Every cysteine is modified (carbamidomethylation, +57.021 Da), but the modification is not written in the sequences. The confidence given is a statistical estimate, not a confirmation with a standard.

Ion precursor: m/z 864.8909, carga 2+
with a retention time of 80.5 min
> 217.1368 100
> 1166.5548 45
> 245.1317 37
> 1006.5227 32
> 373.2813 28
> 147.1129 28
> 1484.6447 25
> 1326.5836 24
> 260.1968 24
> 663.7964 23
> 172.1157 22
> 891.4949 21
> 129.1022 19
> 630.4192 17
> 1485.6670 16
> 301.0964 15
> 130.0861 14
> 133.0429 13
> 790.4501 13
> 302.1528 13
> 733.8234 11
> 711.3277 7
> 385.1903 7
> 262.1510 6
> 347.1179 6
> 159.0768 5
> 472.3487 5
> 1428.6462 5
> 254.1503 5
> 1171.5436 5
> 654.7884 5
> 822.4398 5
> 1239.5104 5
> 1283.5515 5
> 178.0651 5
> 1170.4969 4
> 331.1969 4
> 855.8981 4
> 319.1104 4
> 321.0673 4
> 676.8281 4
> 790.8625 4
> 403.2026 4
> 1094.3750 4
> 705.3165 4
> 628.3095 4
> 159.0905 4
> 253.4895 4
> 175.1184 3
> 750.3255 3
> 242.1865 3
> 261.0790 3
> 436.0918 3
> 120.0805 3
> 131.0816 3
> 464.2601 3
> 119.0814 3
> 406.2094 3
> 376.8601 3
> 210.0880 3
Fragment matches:
| m/z | ion |
|---|---|
| 147.1129 | y1 +K |
| 260.1968 | y2 +L |
| 373.2813 | y3 +L |
| 472.3487 | y4 +V |
| 630.4192 | y6 +GT |
| 790.4501 | y7 +C |
| 891.4949 | y8 +T |
| 1006.5227 | y9 +D |
| 1166.5548 | y10 +C |
| 1326.5836 | y11 +C |
| 663.7964 | y11++ |
| 1484.6447 | y13 +GT |
| 245.1317 | b2 +ML |
| 302.1528 | b3 +G |
| 403.2026 | b4 +T |
| 129.1022 | y1-H2O |
| 130.0861 | y1-NH3 |
| 242.1865 | y2-H2O |
| 654.7884 | y11-H2O++ |
| 705.3165 | y12-H2O++ |
| 733.8234 | y13-H2O++ |
| 790.8625 | y14-NH3++ |
| 385.1903 | b4-H2O |
| 217.1368 | a2 |
| 131.0816 | internal GT-CO |
| 159.0768 | internal GT |
| 321.0673 | internal CC |
| 436.0918 | internal CCD |
| 133.0429 | immonium C(cam) |
Putative peptide: MLGTCCDTCGTVLLK
Assignment confidence: secure, 99%
Calculated monoisotopic mass: 1727.7715 Da; Matched intensity: 76%; Protein match: Sjoegren syndrome/scleroderma autoantigen 1 homolog (NEMVEDRAFT_v1g206858, A7S4X2); Organism: Nematostella vectensis

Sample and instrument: The sample was obtained from Nematostella vectensis. Proteolytic enzyme: trypsin. Fragmentation by HCD; spectra measured on Q Exactive.